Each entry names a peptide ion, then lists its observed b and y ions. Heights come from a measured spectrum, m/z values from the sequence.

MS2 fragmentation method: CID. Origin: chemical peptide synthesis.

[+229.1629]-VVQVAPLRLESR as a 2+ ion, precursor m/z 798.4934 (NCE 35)
	262.15|0.393 y2
	329.24|0.286 b1
	428.31|0.286 b2
	504.28|0.143 y4
	546.86|0.036 b8²⁺
	556.37|0.286 b3
	584.84|0.071 y10²⁺
	603.40|0.143 b9²⁺
	634.38|0.179 y11²⁺
	655.43|0.322 b4
	660.38|0.322 y5
	667.92|0.214 b10²⁺
	711.44|0.500 b11²⁺
	726.47|0.357 b5
	870.52|0.143 y7
	936.61|0.107 b7
	941.55|0.107 y8
	1092.71|0.143 b8
	1168.68|0.071 y10
	1205.79|0.143 b9
	1267.75|0.107 y11
	1334.84|1.000 b10
	1421.87|0.250 b11

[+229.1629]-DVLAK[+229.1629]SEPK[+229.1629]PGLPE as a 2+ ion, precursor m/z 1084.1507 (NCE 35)
	345.20|0.030 b1
	444.27|0.030 b2
	512.27|0.040 y5
	557.35|0.040 b3
	601.36|0.010 b7²⁺
	628.39|0.030 b4
	770.46|0.010 y10²⁺
	805.98|0.030 y11²⁺
	828.52|0.500 b9²⁺
	862.52|0.030 y12²⁺
	869.53|0.020 y6
	877.04|0.020 b10²⁺
	905.56|0.170 b11²⁺
	912.06|0.150 y13²⁺
	962.10|1.000 b12²⁺
	966.58|0.220 y7
	985.64|0.120 b5
	1010.62|0.030 b13²⁺
	1072.68|0.010 b6
	1095.62|0.010 y8
	1182.66|0.080 y9
	1201.72|0.330 b7
	1298.77|0.010 b8
	1539.91|0.030 y10
	1610.95|0.030 y11
	1656.03|0.090 b9
	1724.04|0.010 y12
	1823.10|0.010 y13

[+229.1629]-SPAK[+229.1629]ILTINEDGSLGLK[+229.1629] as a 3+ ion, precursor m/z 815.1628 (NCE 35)
	317.20|0.180 b1
	376.28|0.360 y1
	421.78|0.240 b4²⁺
	478.32|0.410 b5²⁺
	485.29|0.030 b3
	489.36|0.170 y2
	524.30|0.020 y8²⁺
	534.86|0.480 b6²⁺
	546.38|0.860 y3
	581.32|0.020 y9²⁺
	585.39|0.720 b7²⁺
	637.86|0.010 y10²⁺
	641.93|0.280 b8²⁺
	659.47|0.350 y4
	688.39|0.020 y11²⁺
	698.95|0.790 b9²⁺
	744.93|0.030 y12²⁺
	746.50|0.180 y5
	763.47|0.600 b10²⁺
	801.47|0.020 y13²⁺
	803.52|1.000 y6
	820.98|0.390 b11²⁺
	842.55|0.060 b4
	849.50|0.280 b12²⁺
	893.01|0.720 b13²⁺
	918.55|0.440 y7
	949.55|0.440 b14²⁺
	955.63|0.090 b5
	978.06|0.480 b15²⁺
	980.10|0.040 y14²⁺
	1015.62|0.020 y15²⁺
	1034.61|0.350 b16²⁺
	1047.59|0.210 y8
	1064.14|0.720 y16²⁺
	1068.72|0.130 b6
	1161.63|0.400 y9
	1169.77|0.070 b7
	1274.72|0.140 y10
	1282.85|0.060 b8
	1375.76|0.180 y11
	1396.89|0.030 b9
	1488.85|0.050 y12
	1525.94|0.010 b10
	1601.93|0.020 y13
	1640.96|0.010 b11

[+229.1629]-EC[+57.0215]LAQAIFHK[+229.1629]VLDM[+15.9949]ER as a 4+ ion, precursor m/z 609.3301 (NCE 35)
	359.21|0.011 b1
	424.90|0.115 y8³⁺
	451.20|0.092 y3
	473.93|0.126 y9³⁺
	511.62|0.069 y10³⁺
	519.24|0.230 b2
	535.30|0.080 y11³⁺
	552.98|0.494 b10³⁺
	566.22|0.069 y4
	568.32|0.184 y7²⁺
	577.99|0.034 y12³⁺
	586.00|0.333 b11³⁺
	623.70|0.103 b12³⁺
	632.33|0.379 b3
	636.85|0.552 y8²⁺
	650.34|0.092 b9²⁺
	662.04|0.276 b13³⁺
	679.31|0.161 y5
	692.70|0.023 y15³⁺
	703.36|0.241 b4
	710.38|1.000 y9²⁺
	711.05|0.138 b14³⁺
	754.07|0.161 b15³⁺
	766.93|0.241 y10²⁺
	778.38|0.161 y6
	802.45|0.471 y11²⁺
	831.42|0.138 b5
	866.47|0.230 y12²⁺
	902.46|0.345 b6
	1015.54|0.092 b7
	1162.61|0.046 b8

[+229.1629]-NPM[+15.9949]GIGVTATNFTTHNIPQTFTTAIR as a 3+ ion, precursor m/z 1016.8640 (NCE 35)
	344.21|0.119 b1
	359.24|0.048 y3
	561.34|0.048 y5
	588.30|0.024 b3
	645.32|0.048 b4
	699.88|0.095 y12²⁺
	708.40|0.048 y6
	750.40|0.024 y13²⁺
	758.41|0.095 b5
	800.93|0.048 y14²⁺
	809.45|0.095 y7
	815.43|0.048 b6
	874.46|0.048 y15²⁺
	894.45|0.143 b15²⁺
	914.50|0.095 b7
	931.48|0.071 y16²⁺
	937.51|0.071 y8
	951.47|0.595 b16²⁺
	982.01|0.143 y17²⁺
	1034.56|1.000 y9
	1086.58|0.048 b9
	1120.57|0.048 b19²⁺
	1146.09|0.071 y21²⁺
	1147.65|0.190 y10
	1171.09|0.024 b20²⁺
	1187.63|0.048 b10
	1231.15|0.071 y23²⁺
	1261.69|0.214 y11
	1301.67|0.071 b11
	1345.68|0.048 b23²⁺
	1353.19|0.167 y25²⁺
	1381.19|0.024 b24²⁺
	1398.75|0.095 y12
	1437.74|0.214 b25²⁺
	1448.74|0.048 b12
	1499.80|0.048 y13
	1549.79|0.071 b13
	1600.84|0.048 y14
	1650.84|0.048 b14

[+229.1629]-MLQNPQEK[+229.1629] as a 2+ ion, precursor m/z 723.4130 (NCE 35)
	361.21|0.545 b1
	376.28|0.818 y1
	474.29|0.773 b2
	505.32|0.364 y2
	543.31|0.136 y7²⁺
	602.35|1.000 b3
	633.38|0.500 y3
	716.40|0.773 b4
	730.43|0.818 y4
	813.45|0.955 b5
	844.47|1.000 y5
	941.51|0.182 b6
	972.53|0.455 y6
	1070.55|0.409 b7
	1085.62|0.591 y7

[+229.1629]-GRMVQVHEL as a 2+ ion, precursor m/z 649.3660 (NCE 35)
	249.14|0.020 y4²⁺
	398.20|0.090 y3
	401.23|0.070 b5²⁺
	443.29|0.020 b2
	450.77|0.060 b6²⁺
	497.27|0.070 y4
	519.30|0.740 b7²⁺
	574.33|0.020 b3
	583.82|1.000 b8²⁺
	625.33|0.010 y5
	673.40|0.030 b4
	724.40|0.010 y6
	801.46|0.080 b5
	855.44|0.020 y7
	900.53|0.180 b6
	1037.59|0.030 b7

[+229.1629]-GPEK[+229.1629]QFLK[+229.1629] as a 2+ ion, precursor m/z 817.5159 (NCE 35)
	287.19|0.071 b1
	376.28|0.482 y1
	384.24|0.054 b2
	435.78|0.018 b4²⁺
	489.36|0.268 y2
	499.81|0.107 b5²⁺
	513.29|0.303 b3
	561.38|0.428 y5²⁺
	573.34|0.322 b6²⁺
	625.90|0.036 y6²⁺
	629.88|0.339 b7²⁺
	636.43|0.357 y3
	674.42|1.000 y7²⁺
	764.49|0.268 y4
	870.54|0.303 b4
	998.60|0.357 b5
	1121.74|0.482 y5
	1145.67|0.375 b6
	1250.79|0.036 y6
	1258.76|0.589 b7
	1347.84|0.232 y7

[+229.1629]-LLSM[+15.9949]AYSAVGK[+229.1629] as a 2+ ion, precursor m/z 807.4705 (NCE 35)
	343.25|0.620 b1
	376.28|0.650 y1
	433.30|1.000 y2
	456.34|0.640 b2
	532.37|0.480 y3
	543.37|0.510 b3
	579.80|0.040 y9²⁺
	603.40|0.340 y4
	636.35|0.070 y10²⁺
	690.43|0.890 y5
	761.44|0.450 b5
	853.50|0.590 y6
	924.54|0.700 y7
	1011.54|0.180 b7
	1071.57|0.170 y8
	1082.58|0.280 b8
	1158.60|0.480 y9
	1181.64|0.540 b9
	1238.67|0.330 b10
	1271.69|0.310 y10

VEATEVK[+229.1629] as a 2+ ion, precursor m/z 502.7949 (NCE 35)
	229.12|0.270 b2
	300.16|0.120 b3
	353.22|0.020 y4²⁺
	376.28|1.000 y1
	388.74|0.110 y5²⁺
	401.20|0.150 b4
	453.26|0.060 y6²⁺
	475.34|0.990 y2
	530.25|0.350 b5
	604.39|0.300 y3
	629.31|0.350 b6
	705.43|0.190 y4
	776.47|0.380 y5

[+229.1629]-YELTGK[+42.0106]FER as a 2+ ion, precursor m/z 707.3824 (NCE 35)
	304.16|0.040 y2
	393.23|0.350 b1
	446.75|0.010 y7²⁺
	451.23|0.080 y3
	482.27|0.050 b6²⁺
	522.28|1.000 b2
	555.81|0.010 b7²⁺
	621.34|0.060 y4
	635.36|0.380 b3
	678.36|0.350 y5
	736.41|0.290 b4
	779.40|0.430 y6
	793.43|0.160 b5
	892.49|0.790 y7
	963.53|0.760 b6
	1021.53|0.610 y8
	1110.60|0.280 b7
	1239.65|0.550 b8

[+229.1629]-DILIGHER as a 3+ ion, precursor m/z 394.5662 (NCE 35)
	175.12|0.050 y1
	221.11|0.150 y3²⁺
	249.62|0.180 y4²⁺
	304.16|0.100 y2
	306.17|0.320 y5²⁺
	345.20|0.100 b1
	362.71|0.030 y6²⁺
	419.25|0.080 y7²⁺
	439.77|0.050 b6²⁺
	441.22|0.200 y3
	458.28|0.450 b2
	498.24|1.000 y4
	504.29|0.070 b7²⁺
	571.37|0.960 b3
	611.33|0.290 y5
	684.45|0.090 b4
	741.47|0.060 b5

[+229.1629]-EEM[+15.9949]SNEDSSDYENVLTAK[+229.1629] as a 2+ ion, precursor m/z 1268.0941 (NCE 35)
	376.28|0.200 y1
	447.31|0.200 y2
	488.26|0.100 b2
	548.36|0.400 y3
	661.44|0.400 y4
	760.51|0.100 y5
	874.56|0.300 y6
	965.41|0.100 b6
	1003.60|0.100 y7
	1080.44|0.900 b7
	1166.66|0.900 y8
	1167.47|0.700 b8
	1368.72|0.100 y10
	1369.53|0.600 b10
	1455.75|1.000 y11
	1570.78|0.200 y12
	1661.63|0.200 b12
	1874.74|0.200 b14
	1900.90|0.100 y15

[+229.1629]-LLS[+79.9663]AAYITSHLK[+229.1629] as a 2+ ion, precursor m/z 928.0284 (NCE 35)
	343.25|0.160 b1
	376.28|1.000 y1
	456.34|0.200 b2
	464.29|0.020 y6²⁺
	489.36|0.230 y2
	545.83|0.090 y7²⁺
	581.35|0.030 y8²⁺
	616.86|0.080 y9²⁺
	623.34|0.020 b3
	626.42|0.220 y3
	683.85|0.060 b10²⁺
	694.37|0.040 b4
	700.36|0.180 y10²⁺
	713.45|0.240 y4
	740.39|0.740 b11²⁺
	756.90|0.140 y11²⁺
	765.41|0.300 b5
	814.50|0.480 y5
	1041.56|0.140 b7
	1090.65|0.340 y7
	1142.61|0.030 b8
	1161.68|0.160 y8
	1229.64|0.030 b9
	1232.72|0.380 y9
	1366.70|0.030 b10
	1399.72|0.090 y10
	1479.78|0.270 b11
	1512.80|0.080 y11